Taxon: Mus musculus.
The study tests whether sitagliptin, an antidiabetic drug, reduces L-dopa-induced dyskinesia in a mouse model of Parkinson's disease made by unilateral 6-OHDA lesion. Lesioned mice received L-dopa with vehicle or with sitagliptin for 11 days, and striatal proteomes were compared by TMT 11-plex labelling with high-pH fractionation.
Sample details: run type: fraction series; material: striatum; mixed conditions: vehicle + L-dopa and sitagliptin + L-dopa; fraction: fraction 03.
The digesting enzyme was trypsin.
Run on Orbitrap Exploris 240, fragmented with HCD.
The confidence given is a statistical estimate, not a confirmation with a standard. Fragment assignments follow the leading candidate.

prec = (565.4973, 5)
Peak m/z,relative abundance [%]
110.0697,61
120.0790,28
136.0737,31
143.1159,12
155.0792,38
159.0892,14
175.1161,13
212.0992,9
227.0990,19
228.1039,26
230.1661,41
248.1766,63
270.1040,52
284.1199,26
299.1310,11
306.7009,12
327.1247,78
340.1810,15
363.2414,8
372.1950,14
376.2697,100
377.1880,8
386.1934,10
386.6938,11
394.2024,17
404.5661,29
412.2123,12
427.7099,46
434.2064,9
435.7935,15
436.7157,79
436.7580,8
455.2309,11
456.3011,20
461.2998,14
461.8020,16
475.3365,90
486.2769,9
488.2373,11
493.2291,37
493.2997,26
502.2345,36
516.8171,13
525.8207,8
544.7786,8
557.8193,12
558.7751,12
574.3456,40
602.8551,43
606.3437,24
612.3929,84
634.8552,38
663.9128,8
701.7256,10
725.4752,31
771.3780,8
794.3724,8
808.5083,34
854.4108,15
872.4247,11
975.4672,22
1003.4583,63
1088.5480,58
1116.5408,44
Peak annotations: 376.2697: y1; 475.3365: y2; 612.3929: y3; 306.7009: y3^2; 725.4752: y4; 363.2414: y4^2; 436.7580: y5^2; 493.2997: y6^2; 557.8193: y7^2; 606.3437: y8^2; 404.5661: y8^3; 634.8552: y9^2; 434.2064: b4; 771.3780: b7; 386.1934: b7^2; 872.4247: b8; 436.7157: b8^2; 1003.4583: b9; 502.2345: b9^2; 1116.5408: b10; 558.7751: b10^2; 808.5083: y5-CH4SO; 461.2998: y6-CH4SO^2; 525.8207: y7-CH4SO^2; 574.3456: y8-CH4SO^2; 602.8551: y9-CH4SO^2; 377.1880: b7-H2O^2; 854.4108: b8-H2O; 427.7099: b8-H2O^2; 493.2291: b9-H2O^2; 975.4672: a9; 1088.5480: a10; 155.0792: internal PG; 227.0990: internal PE; 270.1040: internal PGD; 284.1199: internal GPE; 327.1247: internal PGDG; 340.1810: internal PEL; 110.0697: imm. H; 136.0737: imm. Y; 230.1661: whole tag; 461.8020: y6-CH4SO^2 13C
Ranking: {"YGGRHTVTMIPGDGIGPELM[Oxidation]LHVK[TMT6plex]": "almost certain"}
Elemental formula: C122[13C]4H204N33[15N]O35S2
Bonds covered: 14 of 23
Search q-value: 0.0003
Organism: Mus musculus
Residues whose order the peaks leave open: Y1-R4, H5-V7, P11-I15